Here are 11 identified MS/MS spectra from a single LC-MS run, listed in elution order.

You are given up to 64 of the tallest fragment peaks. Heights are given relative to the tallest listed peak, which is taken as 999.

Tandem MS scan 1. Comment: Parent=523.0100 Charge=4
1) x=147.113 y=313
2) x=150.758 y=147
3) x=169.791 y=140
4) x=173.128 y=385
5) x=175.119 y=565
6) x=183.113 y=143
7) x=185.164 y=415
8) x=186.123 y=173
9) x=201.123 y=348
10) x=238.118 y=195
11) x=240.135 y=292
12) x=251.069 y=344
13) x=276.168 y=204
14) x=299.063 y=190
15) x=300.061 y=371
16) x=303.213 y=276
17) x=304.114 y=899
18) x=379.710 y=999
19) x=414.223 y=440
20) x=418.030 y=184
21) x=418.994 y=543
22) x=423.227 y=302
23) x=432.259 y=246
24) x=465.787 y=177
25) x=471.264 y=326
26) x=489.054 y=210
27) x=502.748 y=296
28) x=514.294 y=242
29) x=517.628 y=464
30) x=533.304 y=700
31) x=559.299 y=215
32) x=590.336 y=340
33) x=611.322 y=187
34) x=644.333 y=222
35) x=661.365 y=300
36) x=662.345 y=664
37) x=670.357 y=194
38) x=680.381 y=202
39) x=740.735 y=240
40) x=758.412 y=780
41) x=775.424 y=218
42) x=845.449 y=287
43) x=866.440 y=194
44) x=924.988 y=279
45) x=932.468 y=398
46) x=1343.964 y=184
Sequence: ENANHKNYLDNLETEKR at M+1
How sure: 0.95
Other contenders: none close
PTMs: none | Molecular formula: C87H138N28O32 | Monoisotopic mass: 2087.0032 Da | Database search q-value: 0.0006 | From protein: Uncharacterized protein (pdam_00001018, A0A3M6T619) | Protein positions: 2299-2315
Fragment ions: 175.119 y1, 303.213 y2, 432.259 y3, 533.304 y4, 662.345 y5, 775.424 y6, 502.748 y8^2, 559.299 y9^2, 644.333 y5-H2O, 758.412 y6-NH3, 379.710 y6-NH3^2

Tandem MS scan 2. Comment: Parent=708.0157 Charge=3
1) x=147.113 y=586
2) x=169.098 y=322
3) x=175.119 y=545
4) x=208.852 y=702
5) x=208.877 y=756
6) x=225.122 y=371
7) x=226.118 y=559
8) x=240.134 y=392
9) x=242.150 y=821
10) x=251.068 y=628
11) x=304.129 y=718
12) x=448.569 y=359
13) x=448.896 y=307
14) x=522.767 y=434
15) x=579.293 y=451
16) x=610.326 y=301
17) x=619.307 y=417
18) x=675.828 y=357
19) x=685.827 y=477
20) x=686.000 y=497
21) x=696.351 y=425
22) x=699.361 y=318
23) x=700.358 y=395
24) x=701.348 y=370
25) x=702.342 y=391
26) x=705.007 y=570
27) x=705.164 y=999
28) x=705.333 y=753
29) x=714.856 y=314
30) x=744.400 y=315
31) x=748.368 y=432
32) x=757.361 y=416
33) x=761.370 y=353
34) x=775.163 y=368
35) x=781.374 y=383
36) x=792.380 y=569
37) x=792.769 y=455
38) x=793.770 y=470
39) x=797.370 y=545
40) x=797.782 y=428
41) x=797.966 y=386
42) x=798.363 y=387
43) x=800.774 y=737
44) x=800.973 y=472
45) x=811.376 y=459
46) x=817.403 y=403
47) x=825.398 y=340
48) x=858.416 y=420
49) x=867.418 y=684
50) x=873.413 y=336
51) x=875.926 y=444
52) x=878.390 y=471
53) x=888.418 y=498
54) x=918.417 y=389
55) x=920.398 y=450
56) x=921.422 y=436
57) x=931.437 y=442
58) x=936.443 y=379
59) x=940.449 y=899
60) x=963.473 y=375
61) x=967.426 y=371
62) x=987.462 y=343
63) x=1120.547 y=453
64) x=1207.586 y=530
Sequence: LQETEEALSSASQKASNAEK at M+1
How sure: 0.90
Other contenders: none close
PTMs: none | Molecular formula: C86H145N25O37 | Monoisotopic mass: 2120.0233 Da | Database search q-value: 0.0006 | From protein: Myosin motor domain-containing protein (pdam_00004233, A0A3M6UH47) | Protein positions: 1383-1402
Fragment ions: 147.113 y1, 619.307 y6, 1120.547 y11, 1207.586 y12, 696.351 y14^2, 825.398 y16^2, 875.926 y17^2, 940.449 y18^2, 242.150 b2, 858.416 y8-NH3, 867.418 y17-NH3^2, 931.437 y18-H2O^2, 225.122 b2-NH3

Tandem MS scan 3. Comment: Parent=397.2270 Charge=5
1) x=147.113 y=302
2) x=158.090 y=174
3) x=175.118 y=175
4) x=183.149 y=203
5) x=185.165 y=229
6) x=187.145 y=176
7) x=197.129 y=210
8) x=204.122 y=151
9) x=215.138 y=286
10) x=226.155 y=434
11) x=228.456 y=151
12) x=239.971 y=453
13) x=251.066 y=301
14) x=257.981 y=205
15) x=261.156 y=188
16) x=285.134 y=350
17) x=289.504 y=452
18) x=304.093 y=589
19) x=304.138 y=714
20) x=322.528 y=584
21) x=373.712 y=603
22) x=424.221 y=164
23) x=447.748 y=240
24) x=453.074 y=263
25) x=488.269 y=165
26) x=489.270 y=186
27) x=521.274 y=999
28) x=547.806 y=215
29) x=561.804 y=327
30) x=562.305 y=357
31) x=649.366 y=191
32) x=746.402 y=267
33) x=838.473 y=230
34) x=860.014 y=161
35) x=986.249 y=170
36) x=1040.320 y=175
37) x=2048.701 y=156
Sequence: FHDRKPIVEIPKPYNK at M+1
How sure: 0.99
Other contenders: none close
PTMs: none | Molecular formula: C93H145N25O23 | Monoisotopic mass: 1980.0945 Da | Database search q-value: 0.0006
Fragment ions: 147.113 y1, 261.156 y2, 424.221 y3, 521.274 y4, 649.366 y5, 373.712 y6^2, 285.134 b2, 447.748 b7^2, 561.804 b9^2, 562.305 b9^2 isotope

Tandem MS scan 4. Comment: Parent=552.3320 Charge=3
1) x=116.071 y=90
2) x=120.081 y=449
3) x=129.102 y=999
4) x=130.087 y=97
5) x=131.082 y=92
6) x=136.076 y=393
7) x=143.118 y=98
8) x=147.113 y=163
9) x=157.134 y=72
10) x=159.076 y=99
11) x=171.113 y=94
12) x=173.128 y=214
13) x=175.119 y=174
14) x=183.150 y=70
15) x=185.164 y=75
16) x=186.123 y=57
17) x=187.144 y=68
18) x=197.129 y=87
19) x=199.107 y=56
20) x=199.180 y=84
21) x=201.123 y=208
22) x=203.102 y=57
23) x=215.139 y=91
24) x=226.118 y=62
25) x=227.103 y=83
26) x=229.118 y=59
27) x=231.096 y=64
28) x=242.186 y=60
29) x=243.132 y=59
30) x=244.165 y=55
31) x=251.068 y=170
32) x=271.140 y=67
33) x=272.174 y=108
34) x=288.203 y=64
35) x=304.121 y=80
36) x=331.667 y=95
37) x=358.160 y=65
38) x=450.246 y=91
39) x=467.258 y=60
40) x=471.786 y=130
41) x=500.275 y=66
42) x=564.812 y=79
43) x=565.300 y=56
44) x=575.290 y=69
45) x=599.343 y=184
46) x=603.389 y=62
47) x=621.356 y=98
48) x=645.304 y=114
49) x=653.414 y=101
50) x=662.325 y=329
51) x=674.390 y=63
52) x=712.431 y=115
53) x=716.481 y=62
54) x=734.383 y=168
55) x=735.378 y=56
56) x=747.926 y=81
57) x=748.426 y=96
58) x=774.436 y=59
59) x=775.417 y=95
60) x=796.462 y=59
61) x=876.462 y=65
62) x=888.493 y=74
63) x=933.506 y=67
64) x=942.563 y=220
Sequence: KLEEVIPELTKNIK at M+1
How sure: 0.90
Other contenders: none close
PTMs: none | Molecular formula: C75H132N18O23 | Monoisotopic mass: 1652.9713 Da | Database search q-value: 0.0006 | From protein: Malate dehydrogenase (pdam_00012092, A0A3M6UR55) | Protein positions: 300-313
Fragment ions: 147.113 y1, 603.389 y5, 942.563 y8, 471.786 y8^2, 242.186 b2, 500.275 b4, 599.343 b5, 712.431 b6, 129.102 y1-H2O, 130.087 y1-NH3

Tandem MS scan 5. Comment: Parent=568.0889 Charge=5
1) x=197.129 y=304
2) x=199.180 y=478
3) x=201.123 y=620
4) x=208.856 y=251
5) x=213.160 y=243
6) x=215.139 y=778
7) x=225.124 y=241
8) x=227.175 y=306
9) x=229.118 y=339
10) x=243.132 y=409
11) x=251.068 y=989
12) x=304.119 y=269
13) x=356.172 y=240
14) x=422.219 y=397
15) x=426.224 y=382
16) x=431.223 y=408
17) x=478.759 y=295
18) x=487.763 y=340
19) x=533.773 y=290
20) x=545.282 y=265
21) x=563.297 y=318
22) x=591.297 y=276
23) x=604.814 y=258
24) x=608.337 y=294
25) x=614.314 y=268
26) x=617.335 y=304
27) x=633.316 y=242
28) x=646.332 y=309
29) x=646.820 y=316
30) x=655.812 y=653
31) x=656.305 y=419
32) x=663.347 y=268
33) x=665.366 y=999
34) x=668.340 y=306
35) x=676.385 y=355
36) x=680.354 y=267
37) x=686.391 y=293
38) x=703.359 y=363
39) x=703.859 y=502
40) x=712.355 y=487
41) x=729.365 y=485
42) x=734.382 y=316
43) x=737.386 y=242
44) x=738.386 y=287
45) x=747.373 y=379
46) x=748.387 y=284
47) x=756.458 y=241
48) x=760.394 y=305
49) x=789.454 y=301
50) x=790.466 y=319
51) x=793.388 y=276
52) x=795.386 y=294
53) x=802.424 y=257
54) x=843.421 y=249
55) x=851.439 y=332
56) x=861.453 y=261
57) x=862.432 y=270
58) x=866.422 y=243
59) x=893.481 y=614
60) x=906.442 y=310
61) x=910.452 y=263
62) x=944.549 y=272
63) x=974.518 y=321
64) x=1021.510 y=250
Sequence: AFHPAHVTIYATTLEDLSEKDIM(+15.99)SK at M+3
How sure: 0.90
Other contenders: none close
PTMs: oxidation on M23 | Molecular formula: C126H197N31O41S | Monoisotopic mass: 2832.4004 Da | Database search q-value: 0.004 | From protein: Coactosin-like protein (pdam_00023322, A0A3M6T500) | Protein positions: 291-315
Fragment ions: 737.386 y6, 866.422 y7, 533.773 y9^2, 591.297 y10^2, 655.812 y11^2, 712.355 y12^2, 356.172 b3, 760.394 b7, 431.223 b8^2, 974.518 b9, 487.763 b9^2, 604.814 b11^2, 680.354 y12-CH4SO^2, 703.359 y12-H2O^2, 843.421 b8-H2O, 422.219 b8-H2O^2, 478.759 b9-H2O^2, 646.332 b12-H2O^2, 703.859 y12-H2O^2 isotope, 738.386 y6 isotope

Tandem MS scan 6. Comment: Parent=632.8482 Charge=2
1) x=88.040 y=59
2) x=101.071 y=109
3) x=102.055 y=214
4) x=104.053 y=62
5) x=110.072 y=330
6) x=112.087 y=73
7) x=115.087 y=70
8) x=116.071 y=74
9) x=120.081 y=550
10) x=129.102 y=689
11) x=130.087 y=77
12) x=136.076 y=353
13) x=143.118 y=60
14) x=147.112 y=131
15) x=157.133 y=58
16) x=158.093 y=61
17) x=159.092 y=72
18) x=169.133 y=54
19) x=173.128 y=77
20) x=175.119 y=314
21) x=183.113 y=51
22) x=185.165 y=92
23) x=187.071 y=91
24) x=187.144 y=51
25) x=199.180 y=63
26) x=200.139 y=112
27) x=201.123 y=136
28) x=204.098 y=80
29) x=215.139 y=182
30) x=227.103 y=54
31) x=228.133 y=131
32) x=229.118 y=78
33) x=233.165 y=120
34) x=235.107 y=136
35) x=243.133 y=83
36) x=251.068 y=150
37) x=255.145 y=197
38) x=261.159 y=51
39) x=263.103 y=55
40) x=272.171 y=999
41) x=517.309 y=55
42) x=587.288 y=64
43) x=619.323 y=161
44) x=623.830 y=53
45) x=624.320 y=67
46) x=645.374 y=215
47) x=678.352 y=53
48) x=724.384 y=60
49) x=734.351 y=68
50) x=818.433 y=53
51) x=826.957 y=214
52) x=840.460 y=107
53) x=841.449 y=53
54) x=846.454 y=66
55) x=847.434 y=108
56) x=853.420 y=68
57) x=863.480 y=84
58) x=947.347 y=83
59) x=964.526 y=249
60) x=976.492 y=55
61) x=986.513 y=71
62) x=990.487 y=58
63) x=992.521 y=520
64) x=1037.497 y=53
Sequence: FLRLDFAEPR at M+1
How sure: 0.99
Other contenders: none close
PTMs: none | Molecular formula: C59H90N16O15 | Monoisotopic mass: 1262.6772 Da | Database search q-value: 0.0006
Fragment ions: 175.119 y1, 272.171 y2, 619.323 y5, 734.351 y6, 847.434 y7, 261.159 b2, 645.374 b5, 863.480 b7, 992.521 b8, 158.093 y1-NH3, 255.145 y2-NH3, 986.513 y8-NH3, 846.454 b7-NH3, 233.165 a2, 964.526 a8, 623.830 precursor-NH3^2, 201.123 int. LD-CO, 227.103 int. EP, 229.118 int. LD, 235.107 int. DF-CO, 263.103 int. DF, 88.040 immonium D, 102.055 immonium E, 112.087 immonium R-NH3, 120.081 immonium F

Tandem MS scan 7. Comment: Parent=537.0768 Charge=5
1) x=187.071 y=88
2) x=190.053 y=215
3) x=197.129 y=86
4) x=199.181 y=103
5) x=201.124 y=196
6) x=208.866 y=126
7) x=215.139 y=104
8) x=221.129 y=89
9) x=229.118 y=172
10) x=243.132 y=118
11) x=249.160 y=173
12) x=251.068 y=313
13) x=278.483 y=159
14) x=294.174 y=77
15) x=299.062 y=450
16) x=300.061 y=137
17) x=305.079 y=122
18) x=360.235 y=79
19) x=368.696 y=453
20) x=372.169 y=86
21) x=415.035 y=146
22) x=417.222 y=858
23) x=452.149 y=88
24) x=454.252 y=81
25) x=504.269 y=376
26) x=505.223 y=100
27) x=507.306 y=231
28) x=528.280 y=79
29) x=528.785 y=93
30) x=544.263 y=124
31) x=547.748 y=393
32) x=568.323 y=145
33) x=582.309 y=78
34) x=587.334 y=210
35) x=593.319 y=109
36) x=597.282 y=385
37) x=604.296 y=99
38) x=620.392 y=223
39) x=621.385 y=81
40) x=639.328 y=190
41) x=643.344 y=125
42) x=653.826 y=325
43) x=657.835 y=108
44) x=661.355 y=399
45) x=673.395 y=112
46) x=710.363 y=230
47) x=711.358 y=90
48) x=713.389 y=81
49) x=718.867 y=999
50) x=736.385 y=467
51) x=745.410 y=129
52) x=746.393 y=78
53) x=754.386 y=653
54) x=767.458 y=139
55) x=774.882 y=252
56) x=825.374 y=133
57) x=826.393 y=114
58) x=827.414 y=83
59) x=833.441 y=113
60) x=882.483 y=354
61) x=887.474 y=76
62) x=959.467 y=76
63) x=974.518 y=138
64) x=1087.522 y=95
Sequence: YAHLDEDLHVLIEVEAPPGQAHAR at M+1
How sure: 0.99
Other contenders: none close
PTMs: none | Molecular formula: C119H182N34O37 | Monoisotopic mass: 2679.3405 Da | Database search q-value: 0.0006
Fragment ions: 454.252 y4, 582.309 y5, 639.328 y6, 736.385 y7, 368.696 y7^2, 833.441 y8, 417.222 y8^2, 278.483 y8^3, 372.169 b3, 243.132 b4^2, 547.748 b9^2, 597.282 b10^2, 653.826 b11^2, 710.363 b12^2, 774.882 b13^2

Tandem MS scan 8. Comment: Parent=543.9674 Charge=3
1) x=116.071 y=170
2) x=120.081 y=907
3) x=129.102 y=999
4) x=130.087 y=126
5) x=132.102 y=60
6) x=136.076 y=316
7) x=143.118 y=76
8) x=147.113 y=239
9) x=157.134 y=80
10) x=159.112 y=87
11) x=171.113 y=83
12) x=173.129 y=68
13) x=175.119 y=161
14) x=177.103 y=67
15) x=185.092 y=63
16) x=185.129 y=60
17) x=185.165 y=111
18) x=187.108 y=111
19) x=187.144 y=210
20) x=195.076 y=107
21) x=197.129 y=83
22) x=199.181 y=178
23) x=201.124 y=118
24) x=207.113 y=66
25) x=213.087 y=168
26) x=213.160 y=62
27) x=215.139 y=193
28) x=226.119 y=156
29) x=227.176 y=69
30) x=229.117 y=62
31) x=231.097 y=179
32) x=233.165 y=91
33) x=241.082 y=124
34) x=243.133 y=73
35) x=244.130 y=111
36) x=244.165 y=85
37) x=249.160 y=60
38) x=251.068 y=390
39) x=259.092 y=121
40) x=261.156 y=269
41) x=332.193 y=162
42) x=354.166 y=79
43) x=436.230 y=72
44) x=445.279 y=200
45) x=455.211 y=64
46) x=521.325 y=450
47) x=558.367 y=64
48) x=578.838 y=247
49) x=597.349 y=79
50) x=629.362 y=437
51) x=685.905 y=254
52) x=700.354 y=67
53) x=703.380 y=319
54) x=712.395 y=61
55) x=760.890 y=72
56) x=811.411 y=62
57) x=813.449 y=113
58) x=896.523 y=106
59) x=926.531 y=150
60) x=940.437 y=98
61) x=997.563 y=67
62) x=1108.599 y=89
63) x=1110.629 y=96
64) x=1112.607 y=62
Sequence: EELTDVRDLILANK at M+1
How sure: 0.99
Other contenders: none close
PTMs: none | Molecular formula: C70H121N19O25 | Monoisotopic mass: 1627.8781 Da | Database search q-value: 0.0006
Fragment ions: 147.113 y1, 261.156 y2, 332.193 y3, 445.279 y4, 521.325 y9^2, 578.838 y10^2, 629.362 y11^2, 685.905 y12^2, 259.092 b2, 129.102 y1-H2O, 130.087 y1-NH3, 244.130 y2-NH3, 241.082 b2-H2O, 354.166 b3-H2O, 455.211 b4-H2O, 940.437 b8-H2O, 231.097 a2

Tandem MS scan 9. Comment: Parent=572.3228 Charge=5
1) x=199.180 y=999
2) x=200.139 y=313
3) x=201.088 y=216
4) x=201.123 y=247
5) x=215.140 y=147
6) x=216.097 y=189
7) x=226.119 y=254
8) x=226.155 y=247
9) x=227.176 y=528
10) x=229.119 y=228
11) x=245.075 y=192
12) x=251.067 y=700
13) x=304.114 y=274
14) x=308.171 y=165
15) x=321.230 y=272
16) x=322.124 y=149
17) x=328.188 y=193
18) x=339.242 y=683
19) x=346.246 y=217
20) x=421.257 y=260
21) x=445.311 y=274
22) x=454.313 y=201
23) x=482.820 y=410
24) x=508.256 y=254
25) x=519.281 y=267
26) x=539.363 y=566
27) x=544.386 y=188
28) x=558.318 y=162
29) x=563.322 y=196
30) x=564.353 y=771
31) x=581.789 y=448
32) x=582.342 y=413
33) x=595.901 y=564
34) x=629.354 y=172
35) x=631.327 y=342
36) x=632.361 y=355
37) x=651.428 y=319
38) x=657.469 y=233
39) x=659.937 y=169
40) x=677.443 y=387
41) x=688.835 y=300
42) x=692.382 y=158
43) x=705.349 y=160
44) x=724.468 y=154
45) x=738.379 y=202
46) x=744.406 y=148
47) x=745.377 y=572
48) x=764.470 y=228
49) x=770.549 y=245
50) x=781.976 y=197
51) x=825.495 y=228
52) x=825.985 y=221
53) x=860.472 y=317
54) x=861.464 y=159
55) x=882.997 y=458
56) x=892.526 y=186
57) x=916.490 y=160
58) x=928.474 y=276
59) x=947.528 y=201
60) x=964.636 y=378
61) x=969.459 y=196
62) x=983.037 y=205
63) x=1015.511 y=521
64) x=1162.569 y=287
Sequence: KPIPQLSQAEDSDEQLLGHLLVVAKK at M+1
How sure: 0.99
Other contenders: none close
PTMs: none | Molecular formula: C127H214N34O40 | Monoisotopic mass: 2855.5757 Da | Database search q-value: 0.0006 | From protein: HIT domain-containing protein (PMEA_00021942, A0AAU9W069) | Protein positions: 47-72
Fragment ions: 346.246 y3, 445.311 y4, 544.386 y5, 657.469 y6, 770.549 y7, 454.313 y8^2, 964.636 y9, 482.820 y9^2, 539.363 y10^2, 595.901 y11^2, 659.937 y12^2, 781.976 y14^2, 825.495 y15^2, 882.997 y16^2, 947.528 y17^2, 983.037 y18^2, 226.155 b2, 339.242 b3, 564.353 b5, 677.443 b6, 764.470 b7, 892.526 b8, 705.349 b13^2, 861.464 b24^3, 651.428 y12-NH3^2, 321.230 b3-H2O, 199.180 int. LL-CO, 200.139 int. AK, 201.088 int. AE, 201.123 int. LS, 216.097 int. SQ, 226.119 int. PQ, 227.176 int. LL, 245.075 int. ED, 308.171 int. LGH, 421.257 int. LLGH

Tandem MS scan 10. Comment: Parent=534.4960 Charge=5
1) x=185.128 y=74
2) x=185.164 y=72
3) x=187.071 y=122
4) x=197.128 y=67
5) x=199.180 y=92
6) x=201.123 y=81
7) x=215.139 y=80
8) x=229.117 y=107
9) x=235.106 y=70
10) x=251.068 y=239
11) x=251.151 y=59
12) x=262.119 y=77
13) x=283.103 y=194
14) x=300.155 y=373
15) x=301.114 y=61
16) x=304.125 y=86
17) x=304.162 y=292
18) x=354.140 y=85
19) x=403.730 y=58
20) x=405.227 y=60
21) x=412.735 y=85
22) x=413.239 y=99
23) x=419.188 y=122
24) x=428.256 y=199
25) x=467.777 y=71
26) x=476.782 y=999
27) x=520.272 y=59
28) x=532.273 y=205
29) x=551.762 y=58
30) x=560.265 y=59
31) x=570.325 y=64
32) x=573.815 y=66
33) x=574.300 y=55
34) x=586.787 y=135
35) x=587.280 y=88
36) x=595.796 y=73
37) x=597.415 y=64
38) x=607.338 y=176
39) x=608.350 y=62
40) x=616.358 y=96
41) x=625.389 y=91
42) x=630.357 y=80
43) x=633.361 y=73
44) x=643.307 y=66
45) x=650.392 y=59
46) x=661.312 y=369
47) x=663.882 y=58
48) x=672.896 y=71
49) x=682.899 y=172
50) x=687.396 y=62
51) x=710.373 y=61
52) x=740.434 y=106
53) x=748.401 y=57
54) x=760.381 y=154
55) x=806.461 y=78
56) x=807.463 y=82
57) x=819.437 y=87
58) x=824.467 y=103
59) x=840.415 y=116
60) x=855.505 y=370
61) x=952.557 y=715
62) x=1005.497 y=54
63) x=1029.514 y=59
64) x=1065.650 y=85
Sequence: EGNASGKTLFNALDAILPPERPTKK at M+1
How sure: 0.90
Other contenders: none close
PTMs: none | Molecular formula: C118H195N33O37 | Monoisotopic mass: 2666.4392 Da | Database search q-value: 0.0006
Fragment ions: 855.505 y7, 428.256 y7^2, 952.557 y8, 476.782 y8^2, 1065.650 y9, 625.389 y11^2, 682.899 y12^2, 187.071 b2, 301.114 b3, 1005.497 b10, 595.796 b12^2, 467.777 y8-H2O^2, 283.103 b3-H2O, 354.140 b4-H2O, 840.415 b9-H2O, 551.762 b11-NH3^2, 586.787 b12-H2O^2, 587.280 b12-NH3^2, 185.128 int. AL, 197.128 int. TL-H2O, 201.123 int. LD-CO, 215.139 int. TL, 229.117 int. LD, 262.119 int. FN, 300.155 int. ALD, 413.239 int. LDAI

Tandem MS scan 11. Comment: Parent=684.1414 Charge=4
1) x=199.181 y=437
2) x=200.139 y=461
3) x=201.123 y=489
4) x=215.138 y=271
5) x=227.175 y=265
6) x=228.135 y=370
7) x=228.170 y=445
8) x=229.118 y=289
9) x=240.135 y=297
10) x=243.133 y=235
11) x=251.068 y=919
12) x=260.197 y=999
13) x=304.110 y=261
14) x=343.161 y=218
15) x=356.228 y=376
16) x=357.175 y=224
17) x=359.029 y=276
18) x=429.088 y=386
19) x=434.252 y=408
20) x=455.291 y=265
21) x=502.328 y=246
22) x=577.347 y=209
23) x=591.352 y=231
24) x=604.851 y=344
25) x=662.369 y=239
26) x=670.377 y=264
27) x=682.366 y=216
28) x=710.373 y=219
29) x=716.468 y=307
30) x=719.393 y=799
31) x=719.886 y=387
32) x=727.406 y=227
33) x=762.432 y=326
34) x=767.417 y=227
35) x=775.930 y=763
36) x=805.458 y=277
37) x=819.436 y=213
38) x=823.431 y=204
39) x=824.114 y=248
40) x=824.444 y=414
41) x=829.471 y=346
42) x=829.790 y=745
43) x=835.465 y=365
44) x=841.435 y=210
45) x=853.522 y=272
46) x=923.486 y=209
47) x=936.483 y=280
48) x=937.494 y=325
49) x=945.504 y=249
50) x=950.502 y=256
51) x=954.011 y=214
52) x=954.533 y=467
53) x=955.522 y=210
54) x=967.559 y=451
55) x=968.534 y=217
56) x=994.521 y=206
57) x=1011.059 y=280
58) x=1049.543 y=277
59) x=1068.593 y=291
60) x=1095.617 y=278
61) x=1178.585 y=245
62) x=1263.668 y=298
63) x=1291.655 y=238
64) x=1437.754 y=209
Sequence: VKQVEKLENIINDLQNHTILELK at M+2
How sure: 0.99
Other contenders: none close
PTMs: none | Molecular formula: C121H207N33O38 | Monoisotopic mass: 2730.5280 Da | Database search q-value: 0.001
Fragment ions: 260.197 y2, 502.328 y4, 716.468 y6, 853.522 y7, 967.559 y8, 1095.617 y9, 604.851 y10^2, 662.369 y11^2, 1437.754 y12, 719.393 y12^2, 775.930 y13^2, 954.011 y16^2, 835.465 y21^3, 228.170 b2, 356.228 b3, 455.291 b4, 1068.593 b9, 591.352 b10^2, 762.432 b13^2, 710.373 y12-H2O^2, 767.417 y13-NH3^2, 945.504 y16-NH3^2, 343.161 int. IND, 357.175 int. QVE

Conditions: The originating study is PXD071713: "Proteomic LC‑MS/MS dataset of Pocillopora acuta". The specimen is from Pocillopora acuta. The sample was digested using trypsin. Acquisition: HCD on Q Exactive HF.